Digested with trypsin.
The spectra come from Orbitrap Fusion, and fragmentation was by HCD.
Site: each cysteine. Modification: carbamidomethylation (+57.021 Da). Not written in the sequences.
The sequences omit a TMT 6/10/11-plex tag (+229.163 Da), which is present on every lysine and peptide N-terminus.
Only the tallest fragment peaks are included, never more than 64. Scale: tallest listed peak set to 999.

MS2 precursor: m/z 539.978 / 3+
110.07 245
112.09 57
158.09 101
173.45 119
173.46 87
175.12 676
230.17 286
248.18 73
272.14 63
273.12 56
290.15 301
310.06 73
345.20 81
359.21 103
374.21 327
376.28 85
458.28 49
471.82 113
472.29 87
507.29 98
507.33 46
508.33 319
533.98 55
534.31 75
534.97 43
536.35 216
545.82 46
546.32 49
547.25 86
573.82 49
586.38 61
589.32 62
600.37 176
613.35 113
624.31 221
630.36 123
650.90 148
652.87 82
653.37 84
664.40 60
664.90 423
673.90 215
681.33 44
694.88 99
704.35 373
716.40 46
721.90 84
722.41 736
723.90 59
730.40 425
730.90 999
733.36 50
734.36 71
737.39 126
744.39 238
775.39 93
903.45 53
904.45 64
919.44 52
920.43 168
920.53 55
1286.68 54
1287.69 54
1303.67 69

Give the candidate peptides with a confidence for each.
1) EILKEQEN[Deamidated]R [99%]

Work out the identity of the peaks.
112.09 immonium R-NH3
158.09 y1-NH3
175.12 y1
230.17 tag ion
272.14 y2-H2O
273.12 y2-NH3
290.15 y2
359.21 b1
471.82 b4++
472.29 b2
533.98 prec-H2O+++
534.31 prec-NH3+++
536.35 b5++
547.25 y4
573.82 y7++
600.37 b6++
630.36 y8++
664.90 b7++
722.41 b8++

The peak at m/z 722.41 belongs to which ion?
It is b8++ at m/z 722.41: the first 8 residues (EILKEQEN), charge 2+.